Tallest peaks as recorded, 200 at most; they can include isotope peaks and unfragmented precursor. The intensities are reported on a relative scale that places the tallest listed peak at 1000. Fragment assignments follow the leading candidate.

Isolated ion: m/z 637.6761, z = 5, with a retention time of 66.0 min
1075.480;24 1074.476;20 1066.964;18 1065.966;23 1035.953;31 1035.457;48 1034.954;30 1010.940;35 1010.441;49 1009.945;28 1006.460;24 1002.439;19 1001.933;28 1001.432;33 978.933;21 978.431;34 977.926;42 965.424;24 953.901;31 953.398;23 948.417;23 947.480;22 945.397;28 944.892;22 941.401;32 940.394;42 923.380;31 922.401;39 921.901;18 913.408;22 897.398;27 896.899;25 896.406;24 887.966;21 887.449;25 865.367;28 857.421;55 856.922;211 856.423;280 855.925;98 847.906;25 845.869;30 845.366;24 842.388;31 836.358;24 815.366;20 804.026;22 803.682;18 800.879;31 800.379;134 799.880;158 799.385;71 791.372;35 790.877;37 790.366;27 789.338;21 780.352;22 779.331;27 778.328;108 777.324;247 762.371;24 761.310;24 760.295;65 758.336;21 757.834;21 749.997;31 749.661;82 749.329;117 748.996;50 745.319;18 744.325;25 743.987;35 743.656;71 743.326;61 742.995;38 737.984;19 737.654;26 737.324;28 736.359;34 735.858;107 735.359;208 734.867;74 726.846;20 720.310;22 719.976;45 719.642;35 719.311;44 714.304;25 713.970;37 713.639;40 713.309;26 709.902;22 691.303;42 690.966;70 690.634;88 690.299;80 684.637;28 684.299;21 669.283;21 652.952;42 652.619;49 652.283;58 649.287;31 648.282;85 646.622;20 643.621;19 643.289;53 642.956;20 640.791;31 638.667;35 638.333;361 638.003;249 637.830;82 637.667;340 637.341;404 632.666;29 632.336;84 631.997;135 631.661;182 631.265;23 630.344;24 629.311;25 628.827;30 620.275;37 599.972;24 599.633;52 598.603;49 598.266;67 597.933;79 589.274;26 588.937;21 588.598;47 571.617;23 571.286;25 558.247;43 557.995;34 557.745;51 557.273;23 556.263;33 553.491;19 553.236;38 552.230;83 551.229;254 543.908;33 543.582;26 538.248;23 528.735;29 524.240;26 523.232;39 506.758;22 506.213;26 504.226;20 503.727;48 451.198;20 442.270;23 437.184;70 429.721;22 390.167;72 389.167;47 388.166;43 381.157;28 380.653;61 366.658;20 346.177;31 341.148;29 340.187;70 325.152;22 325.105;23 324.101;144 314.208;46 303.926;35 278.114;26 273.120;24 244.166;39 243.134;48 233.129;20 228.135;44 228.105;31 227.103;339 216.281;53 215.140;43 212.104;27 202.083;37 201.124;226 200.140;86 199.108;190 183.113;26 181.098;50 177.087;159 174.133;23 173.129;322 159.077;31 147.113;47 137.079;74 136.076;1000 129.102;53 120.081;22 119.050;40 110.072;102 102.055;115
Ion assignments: 177.087 = y2; 965.424 = y8; 620.275 = y10^2; 845.366 = y14^2; 953.398 = y16^2; 1009.945 = y17^2; 1074.476 = y18^2; 748.996 = y19^3; 324.101 = b2; 437.184 = b3; 551.229 = b4; 648.282 = b5; 777.324 = b6; 940.394 = b7; 159.077 = y2-H2O; 273.120 = y3-H2O; 836.358 = y14-H2O^2; 944.892 = y16-NH3^2; 1001.432 = y17-NH3^2; 1065.966 = y18-NH3^2; 631.265 = b5-NH3; 760.295 = b6-NH3; 523.232 = a4; 749.329 = a6; 340.187 = internal PEL; 341.148 = internal NPE; 388.166 = internal C[Carbamidomethyl]LN; 390.167 = internal PEY; 451.198 = internal PTHN[Deamidated]; 556.263 = internal PELSE; 789.338 = internal PHNYYN; 102.055 = imm. E; 110.072 = imm. H; 136.076 = imm. Y; 137.079 = imm. Y 13C; 325.105 = b2 13C; 552.230 = b4 13C; 553.236 = b4 13C2; 649.287 = b5 13C; 778.328 = b6 13C; 779.331 = b6 13C2; 845.869 = y14^2 13C; 941.401 = b7 13C; 945.397 = y16-NH3^2 13C; 953.901 = y16^2 13C; 1001.933 = y17-NH3^2 13C; 1002.439 = y17-NH3^2 13C2; 1010.441 = y17^2 13C; 1010.940 = y17^2 13C2
Putative peptide: YC[Carbamidomethyl]LNPEYPELSEPTHN[Deamidated]HHPHNYYNSA
Confidence in the match: 0.70
Next best: YC[Carbamidomethyl]LNPEYPELSEPTHNHHPHN[Deamidated]YYNSA - 0.10
Too few site-determining ions to place the modification firmly.
Observed mass: 3183.344 Da

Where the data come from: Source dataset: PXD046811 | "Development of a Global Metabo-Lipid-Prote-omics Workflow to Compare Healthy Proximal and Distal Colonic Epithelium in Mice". Sample source (organism): Mus musculus. Sample conditions: genotype: wild type; health: healthy. Cleaved with trypsin. Mass spectrometer Q Exactive HF-X, fragmentation HCD.